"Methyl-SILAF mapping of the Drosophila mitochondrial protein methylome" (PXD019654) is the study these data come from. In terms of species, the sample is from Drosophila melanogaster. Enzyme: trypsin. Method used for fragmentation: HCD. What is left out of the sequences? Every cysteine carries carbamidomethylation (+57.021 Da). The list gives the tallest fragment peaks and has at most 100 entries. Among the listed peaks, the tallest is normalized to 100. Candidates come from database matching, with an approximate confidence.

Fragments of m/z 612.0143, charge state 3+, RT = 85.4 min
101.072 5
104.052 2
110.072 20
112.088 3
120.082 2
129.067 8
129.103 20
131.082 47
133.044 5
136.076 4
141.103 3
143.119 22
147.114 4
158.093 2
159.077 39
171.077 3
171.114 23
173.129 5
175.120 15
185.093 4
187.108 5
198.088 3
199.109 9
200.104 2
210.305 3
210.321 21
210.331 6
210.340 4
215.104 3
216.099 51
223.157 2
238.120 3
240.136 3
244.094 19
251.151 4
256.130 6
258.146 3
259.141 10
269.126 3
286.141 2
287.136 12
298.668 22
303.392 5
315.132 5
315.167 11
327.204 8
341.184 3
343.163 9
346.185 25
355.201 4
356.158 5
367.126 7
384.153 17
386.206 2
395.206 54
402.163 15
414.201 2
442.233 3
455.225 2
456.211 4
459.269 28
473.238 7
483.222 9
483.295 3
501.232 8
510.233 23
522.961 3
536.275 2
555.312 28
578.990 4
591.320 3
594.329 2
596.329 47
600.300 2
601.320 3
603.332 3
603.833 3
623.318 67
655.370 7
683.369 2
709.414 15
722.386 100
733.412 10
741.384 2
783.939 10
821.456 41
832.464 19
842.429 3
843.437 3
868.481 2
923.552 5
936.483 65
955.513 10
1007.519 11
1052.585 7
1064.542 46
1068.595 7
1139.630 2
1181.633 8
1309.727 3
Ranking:
  VAPTGVKEETLIHIGNR	99%
Modified residues: none; Calculated monoisotopic mass: 1833.0108 Da; From protein: 2-oxoglutarate dehydrogenase, mitochondrial (Ogdh1, A8JNU6); Position in protein: 595-611; Protein's organism: Drosophila melanogaster; Precursor neutral mass: 1833.021 Da
Assignments:
| m/z | ion |
|---|---|
| 110.072 | immonium H |
| 112.088 | immonium R-NH3 |
| 143.119 | a2 |
| 158.093 | y1-NH3 |
| 171.114 | b2 |
| 175.120 | y1 |
| 238.120 | int(PTG-H2O) |
| 240.136 | int(TGV-H2O) |
| 256.130 | int(PTG) |
| 258.146 | int(TGV) |
| 298.668 | y5++ |
| 327.204 | b7++ |
| 346.185 | y3 |
| 355.201 | int(PTGV) |
| 459.269 | y4 |
| 483.295 | int(PTGVK) |
| 522.961 | y14+++ |
| 555.312 | y15+++ |
| 578.990 | y16+++ |
| 591.320 | y10++ |
| 596.329 | y5 |
| 655.370 | y11++ |
| 709.414 | y6 |
| 733.412 | y13++ |
| 783.939 | y14++ |
| 821.456 | b16-H2O++ |
| 832.464 | y15++ |
| 923.552 | y8 |
| 1052.585 | y9 |
| 1181.633 | y10 |
| 1309.727 | y11 |